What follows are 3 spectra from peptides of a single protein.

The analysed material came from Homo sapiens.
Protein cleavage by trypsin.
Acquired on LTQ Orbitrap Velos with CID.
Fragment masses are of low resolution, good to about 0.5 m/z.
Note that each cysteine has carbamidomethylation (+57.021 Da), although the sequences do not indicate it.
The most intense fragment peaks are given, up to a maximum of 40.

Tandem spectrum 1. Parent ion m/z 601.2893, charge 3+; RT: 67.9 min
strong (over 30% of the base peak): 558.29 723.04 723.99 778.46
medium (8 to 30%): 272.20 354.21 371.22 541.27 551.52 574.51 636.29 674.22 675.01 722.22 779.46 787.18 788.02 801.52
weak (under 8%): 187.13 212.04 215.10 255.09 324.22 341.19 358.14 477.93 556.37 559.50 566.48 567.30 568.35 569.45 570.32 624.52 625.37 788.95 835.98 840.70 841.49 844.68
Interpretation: NNEPVMYTYDEYK[Label:2H(4)]K[Label:2H(4)] (high)
Fragment matches:
212.04,b2-NH3
341.19,b3-NH3
358.14,b3
477.93,y7²⁺
558.29,y4-NH3
674.22,y10²⁺
723.04,y11²⁺
778.46,y12-H2O²⁺
787.18,y12²⁺
844.68,y13²⁺

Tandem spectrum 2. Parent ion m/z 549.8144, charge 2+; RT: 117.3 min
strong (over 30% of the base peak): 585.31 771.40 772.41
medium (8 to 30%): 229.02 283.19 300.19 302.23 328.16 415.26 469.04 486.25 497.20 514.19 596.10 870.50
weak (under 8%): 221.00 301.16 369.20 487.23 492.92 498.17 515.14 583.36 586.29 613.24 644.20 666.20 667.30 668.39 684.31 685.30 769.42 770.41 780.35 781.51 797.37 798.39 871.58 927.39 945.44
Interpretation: GGNVWVALFK[Label:13C(6)15N(2)] (high)
Fragment matches:
229.02,b3
300.19,a4
302.23,y2
328.16,b4
415.26,y3
486.25,y4
487.23,y4+i
492.92,y8²⁺
497.20,b5-NH3
498.17,b5-NH3+i
514.19,b5
515.14,b5+i
585.31,y5
586.29,y5+i
613.24,b6
666.20,b7-H2O
667.30,b7-NH3
668.39,b7-NH3+i
684.31,b7
685.30,b7+i
769.42,a8
771.40,y6
772.41,y6+i
780.35,b8-NH3
781.51,b8-NH3+i
797.37,b8
798.39,b8+i
870.50,y7
871.58,y7+i
927.39,b9-NH3

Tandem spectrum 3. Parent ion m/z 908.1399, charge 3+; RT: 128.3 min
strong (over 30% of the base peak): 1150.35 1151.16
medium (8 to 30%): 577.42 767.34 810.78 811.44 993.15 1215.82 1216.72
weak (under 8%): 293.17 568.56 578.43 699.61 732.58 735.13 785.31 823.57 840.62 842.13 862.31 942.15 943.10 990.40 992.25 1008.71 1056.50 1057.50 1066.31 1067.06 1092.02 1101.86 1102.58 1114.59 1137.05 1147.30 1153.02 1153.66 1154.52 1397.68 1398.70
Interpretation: YEMPAFTAELTAPFPPVGAPVKFNK (high)
Fragment matches:
293.17,b2
577.42,y11²⁺ or b10²⁺
699.61,y13²⁺
732.58,y6
767.34,y22³⁺
810.78,y23³⁺
842.13,y16²⁺
942.15,y18²⁺
1056.50,y10
1066.31,y20²⁺
1101.86,y21²⁺
1150.35,y22²⁺
1215.82,y23²⁺
1397.68,y13
1398.70,y13+i

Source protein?
Collagen alpha-1(VIII) chain (COL8A1, P27658).

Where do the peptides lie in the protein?
YEMPAFTAELTAPFPPVGAPVKFNK (613-637), GGNVWVALFK (671-680), NNEPVMYTYDEYKK (681-694).

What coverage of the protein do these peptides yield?
49 of the 744 residues, or 7%.